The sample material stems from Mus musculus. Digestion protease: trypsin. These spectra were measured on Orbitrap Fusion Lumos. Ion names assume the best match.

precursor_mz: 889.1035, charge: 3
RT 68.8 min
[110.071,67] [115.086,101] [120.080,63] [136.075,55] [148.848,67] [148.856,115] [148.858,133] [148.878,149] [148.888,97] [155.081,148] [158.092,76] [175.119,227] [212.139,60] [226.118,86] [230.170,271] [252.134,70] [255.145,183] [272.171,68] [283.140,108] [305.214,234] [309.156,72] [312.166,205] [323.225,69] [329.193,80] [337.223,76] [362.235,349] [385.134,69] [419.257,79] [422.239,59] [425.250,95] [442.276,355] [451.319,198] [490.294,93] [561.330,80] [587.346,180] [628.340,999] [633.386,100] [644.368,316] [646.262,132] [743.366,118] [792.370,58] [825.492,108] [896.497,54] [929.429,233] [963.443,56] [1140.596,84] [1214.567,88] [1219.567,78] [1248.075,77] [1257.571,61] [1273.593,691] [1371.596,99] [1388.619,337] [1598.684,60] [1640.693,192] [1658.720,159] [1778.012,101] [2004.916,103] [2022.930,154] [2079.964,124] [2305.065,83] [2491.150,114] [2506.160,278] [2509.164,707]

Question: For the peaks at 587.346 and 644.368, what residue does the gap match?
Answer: Here the gap is 57.022, a match for glycine (G) with its residue mass of 57.021.

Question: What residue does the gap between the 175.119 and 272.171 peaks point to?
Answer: Observed 97.052, residue mass 97.053, matched to proline (P).

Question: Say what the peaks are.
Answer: 175.119 (y1+), 272.171 (y2+), 329.193 (y3+), 442.276 (y4+), 628.340 (y6+), 743.366 (y7+), 929.429 (y9+), 1273.593 (y12+), 1388.619 (y13+), 362.235 (b1+), 587.346 (b3+), 644.368 (b4+), 158.092 (y1-NH3+), 255.145 (y2-NH3+), 312.166 (y3-NH3+), 425.250 (y4-NH3+), 1371.596 (y13-NH3+), 1640.693 (y16-NH3+), 2004.916 (y20-NH3+), 155.081 (int(GP)), 226.118 (int(PQ)), 252.134 (int(GPP)), 283.140 (int(PQG)), 309.156 (int(GPPG)), 385.134 (int(PGDD)), 422.239 (int(PGLPG)), 305.214 (cleaved tag)

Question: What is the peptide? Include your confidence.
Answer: [TMTpro]-GPQGPPGLPGDDGMRGEDGEIGPR
Confidence: confident, 99%

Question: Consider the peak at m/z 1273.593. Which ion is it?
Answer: It is y12+ at m/z 1273.593: the last 12 residues (GMRGEDGEIGPR), charge 1+.

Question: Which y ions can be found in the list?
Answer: y1, y2, y3, y4, y6, y7, y9, y12 and y13.

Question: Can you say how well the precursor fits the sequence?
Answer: The error is 0.0 ppm relative to the theoretical m/z of 889.1035.

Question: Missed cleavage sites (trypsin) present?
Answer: 1, namely after R15.